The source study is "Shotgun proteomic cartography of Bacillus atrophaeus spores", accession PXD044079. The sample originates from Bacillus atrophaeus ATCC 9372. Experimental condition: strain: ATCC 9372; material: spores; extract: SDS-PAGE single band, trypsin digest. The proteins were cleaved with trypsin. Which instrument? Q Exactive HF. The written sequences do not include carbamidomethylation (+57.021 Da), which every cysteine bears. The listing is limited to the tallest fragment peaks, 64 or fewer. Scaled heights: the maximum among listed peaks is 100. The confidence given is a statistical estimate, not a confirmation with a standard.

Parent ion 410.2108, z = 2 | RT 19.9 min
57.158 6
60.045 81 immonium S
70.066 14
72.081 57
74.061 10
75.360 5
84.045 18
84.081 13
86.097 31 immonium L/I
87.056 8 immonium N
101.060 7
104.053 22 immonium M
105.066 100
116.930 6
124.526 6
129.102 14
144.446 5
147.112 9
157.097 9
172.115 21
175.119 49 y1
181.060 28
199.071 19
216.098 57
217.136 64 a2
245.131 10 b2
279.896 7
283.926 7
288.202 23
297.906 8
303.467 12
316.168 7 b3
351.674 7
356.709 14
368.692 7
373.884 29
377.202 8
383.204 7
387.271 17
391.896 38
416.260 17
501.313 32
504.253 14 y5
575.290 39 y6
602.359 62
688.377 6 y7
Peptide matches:
1. MLAANSGR - 98%
Modifications: none; Mass error: +0.2 ppm; Share of listed intensity explained: 32%; Bonds covered: 4 of 7; Source protein: Oxidoreductase (BATR1942_14520, A0ABM5M0Z2); Residues: 128-135; Observed mass: 818.407 Da